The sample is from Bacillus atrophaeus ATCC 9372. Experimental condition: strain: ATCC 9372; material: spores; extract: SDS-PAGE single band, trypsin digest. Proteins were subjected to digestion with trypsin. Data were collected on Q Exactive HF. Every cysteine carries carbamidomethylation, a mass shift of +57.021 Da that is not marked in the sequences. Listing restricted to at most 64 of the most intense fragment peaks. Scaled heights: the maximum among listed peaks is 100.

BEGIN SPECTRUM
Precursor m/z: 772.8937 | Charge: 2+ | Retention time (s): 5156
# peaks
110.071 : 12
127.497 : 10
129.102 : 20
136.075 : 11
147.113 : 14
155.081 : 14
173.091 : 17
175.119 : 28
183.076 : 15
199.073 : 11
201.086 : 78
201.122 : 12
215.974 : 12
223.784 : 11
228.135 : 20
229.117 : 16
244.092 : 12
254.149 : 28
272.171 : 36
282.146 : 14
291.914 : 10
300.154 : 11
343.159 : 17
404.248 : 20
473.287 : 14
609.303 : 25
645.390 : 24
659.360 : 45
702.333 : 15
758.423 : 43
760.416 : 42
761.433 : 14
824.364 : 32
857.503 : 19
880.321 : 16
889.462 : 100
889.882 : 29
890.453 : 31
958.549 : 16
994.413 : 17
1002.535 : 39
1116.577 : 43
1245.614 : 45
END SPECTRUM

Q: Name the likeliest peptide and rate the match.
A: EAVENIEDLQSAVK
Match confidence: confident, 99%

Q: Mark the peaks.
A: y1 = 147.11, y4 = 404.25, y6 = 645.39, y7 = 760.42, y8 = 889.46, y9 = 1002.54, y10 = 1116.58, y11 = 1245.61, b2 = 201.09, b3 = 300.15, y1-H2O = 129.10, b2-H2O = 183.08, b3-H2O = 282.15, a2 = 173.09, VE-CO internal = 201.12, NI internal = 228.14, VE internal = 229.12, EN internal = 244.09, VEN internal = 343.16

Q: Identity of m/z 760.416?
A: m/z 760.416 is assigned as y7, that is, the last 7 residues (DLQSAVK), charge 1+.

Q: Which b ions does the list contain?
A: b2 and b3.

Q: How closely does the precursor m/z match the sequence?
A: The computed m/z is 772.8938; the error is therefore -0.1 ppm.

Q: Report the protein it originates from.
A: Spore coat protein (Outermost layer) (BATR1942_03515, A0ABN3Z7Z8), residues 11 to 24.